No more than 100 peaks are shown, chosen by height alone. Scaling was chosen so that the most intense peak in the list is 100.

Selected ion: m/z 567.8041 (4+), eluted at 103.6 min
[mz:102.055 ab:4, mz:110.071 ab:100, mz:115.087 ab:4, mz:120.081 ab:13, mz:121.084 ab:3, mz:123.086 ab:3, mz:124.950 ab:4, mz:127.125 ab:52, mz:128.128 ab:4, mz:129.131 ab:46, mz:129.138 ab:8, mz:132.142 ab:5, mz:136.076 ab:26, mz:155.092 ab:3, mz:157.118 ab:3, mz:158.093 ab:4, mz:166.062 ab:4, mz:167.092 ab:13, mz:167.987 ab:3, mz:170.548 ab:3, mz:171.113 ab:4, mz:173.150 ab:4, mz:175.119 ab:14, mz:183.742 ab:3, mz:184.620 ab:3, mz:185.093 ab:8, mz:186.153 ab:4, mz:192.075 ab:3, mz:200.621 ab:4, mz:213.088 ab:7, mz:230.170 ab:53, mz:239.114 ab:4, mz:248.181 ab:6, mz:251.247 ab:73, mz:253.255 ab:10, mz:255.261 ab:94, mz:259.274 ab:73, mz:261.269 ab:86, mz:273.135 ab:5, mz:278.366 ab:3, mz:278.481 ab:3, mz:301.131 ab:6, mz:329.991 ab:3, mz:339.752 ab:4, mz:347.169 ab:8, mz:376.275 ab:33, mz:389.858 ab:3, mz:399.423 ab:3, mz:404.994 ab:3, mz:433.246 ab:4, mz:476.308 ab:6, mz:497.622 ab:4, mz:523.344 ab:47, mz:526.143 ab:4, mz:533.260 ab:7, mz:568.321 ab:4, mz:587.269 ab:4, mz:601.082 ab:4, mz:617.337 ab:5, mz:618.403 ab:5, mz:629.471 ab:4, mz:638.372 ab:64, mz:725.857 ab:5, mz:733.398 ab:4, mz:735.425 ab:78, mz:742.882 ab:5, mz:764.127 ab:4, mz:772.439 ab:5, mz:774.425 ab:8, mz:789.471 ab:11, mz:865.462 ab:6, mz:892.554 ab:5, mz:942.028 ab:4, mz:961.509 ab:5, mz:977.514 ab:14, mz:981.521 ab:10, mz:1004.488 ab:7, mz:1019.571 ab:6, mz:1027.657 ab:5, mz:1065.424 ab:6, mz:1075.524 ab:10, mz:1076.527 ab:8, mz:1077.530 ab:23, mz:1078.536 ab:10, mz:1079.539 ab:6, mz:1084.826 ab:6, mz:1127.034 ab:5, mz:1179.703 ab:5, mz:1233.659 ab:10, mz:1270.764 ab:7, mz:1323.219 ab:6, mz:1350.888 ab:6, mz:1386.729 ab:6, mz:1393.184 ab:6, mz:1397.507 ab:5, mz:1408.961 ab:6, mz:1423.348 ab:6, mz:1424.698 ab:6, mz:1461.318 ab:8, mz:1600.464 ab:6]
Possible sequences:
  [+229.1629]-MGDK[+229.1629]EVDYHPDFK[+229.1629] - 99%
PTMs: a TMT 6/10/11-plex tag on the N-terminus, a TMT 6/10/11-plex tag on K4 and a TMT 6/10/11-plex tag on K13 | Elemental formula: C94[13C]12H161N20[15N]3O29S | Mass error: +0.4 ppm | Intensity explained: 42% | Bond coverage: 7 of 12 | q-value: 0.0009 | From protein: Dynein heavy chain, axonemal (MGAL_10B063050, A0A8B6DPS1) | Species: Mytilus galloprovincialis | Measured neutral mass: 2267.187 Da
Ions assigned: 102.055 -> Imm-E, 110.071 -> Imm-H, 120.081 -> Imm-F, 121.084 -> Imm-F iso1, 127.125 -> reporter ion, 128.128 -> reporter ion, 129.131 -> reporter ion, 129.138 -> reporter ion, 136.076 -> Imm-Y, 230.170 -> whole tag, 376.275 -> y1, 523.344 -> y2, 533.260 -> b3, 617.337 -> b7^2+, 638.372 -> y3, 735.425 -> y4, 1019.571 -> b5, 1233.659 -> b7

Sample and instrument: The sample was prepared from Mytilus galloprovincialis. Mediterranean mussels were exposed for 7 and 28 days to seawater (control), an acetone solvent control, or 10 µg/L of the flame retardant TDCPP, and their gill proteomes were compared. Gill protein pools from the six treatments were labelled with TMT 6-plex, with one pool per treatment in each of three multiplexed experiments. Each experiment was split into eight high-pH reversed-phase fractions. Sample details: run type: fraction series; material: gills; mixed conditions: control, solvent control (acetone) and TDCPP 10 µg/L at 7 and 28 days; extract: high pH reversed-phase peptide fraction; fraction: fraction 4. Cleaved with trypsin. For these measurements the instrument was LTQ Orbitrap Elite.